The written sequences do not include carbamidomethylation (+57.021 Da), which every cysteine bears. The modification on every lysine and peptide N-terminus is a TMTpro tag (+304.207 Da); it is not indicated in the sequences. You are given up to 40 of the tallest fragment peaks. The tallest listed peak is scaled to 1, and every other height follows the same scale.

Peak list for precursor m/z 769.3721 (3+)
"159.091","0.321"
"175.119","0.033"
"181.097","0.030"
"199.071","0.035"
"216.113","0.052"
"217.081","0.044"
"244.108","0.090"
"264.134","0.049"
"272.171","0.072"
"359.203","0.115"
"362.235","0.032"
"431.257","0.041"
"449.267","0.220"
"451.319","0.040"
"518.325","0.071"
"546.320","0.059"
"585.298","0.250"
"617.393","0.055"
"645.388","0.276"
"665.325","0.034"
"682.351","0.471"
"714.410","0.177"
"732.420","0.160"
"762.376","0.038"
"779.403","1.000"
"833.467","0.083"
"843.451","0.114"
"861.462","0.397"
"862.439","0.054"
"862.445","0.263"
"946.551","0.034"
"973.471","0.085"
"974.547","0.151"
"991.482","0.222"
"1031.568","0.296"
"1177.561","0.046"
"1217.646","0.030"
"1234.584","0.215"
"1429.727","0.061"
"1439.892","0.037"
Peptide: GSPVSEIGWET(+79.97)PPPESPR
Confidence: 0.99
PTMs: phosphorylation on T11; Calculated mass: 2305.0952 Da; Cleavages seen: 15 of 17; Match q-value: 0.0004; Species: Rattus norvegicus; Precursor neutral mass: 2305.094 Da; Residues whose order the peaks leave open: E10-T11, P14-E15
Fragment assignments: 779.403 y7; 682.351 y6; 861.462 b6; 159.091 W immonium; 1031.568 b8; 645.388 b4; 585.298 y5; 991.482 y9-H3PO4; 449.267 b2; 1234.584 y11-H3PO4; 714.410 b5-H2O; 732.420 b5; 974.547 b7; 359.203 y3; 843.451 b6-H2O; 244.108 int(GW); 833.467 a6; 272.171 y2; 518.325 a3; 1429.727 b11-H3PO4; 546.320 b3; 617.393 a4; 862.439 y8-H3PO4; 216.113 int(GW-CO); 1177.561 y10-H3PO4; 217.081 int(SE); 431.257 b2-H2O; 762.376 y7-NH3; 199.071 int(SE-H2O); 665.325 y6-NH3; 946.551 a7; 175.119 y1; 362.235 b1; 1217.646 b9

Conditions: The sample is from Rattus norvegicus. Sample details: material: hippocampus; time: young adult (8 weeks old at start); extract: phosphopeptide enrichment; tmt mix: ethanol gavage and water gavage rats; fraction: 10. Enzyme used for proteolysis: trypsin. Instrument for these spectra: Q Exactive HF.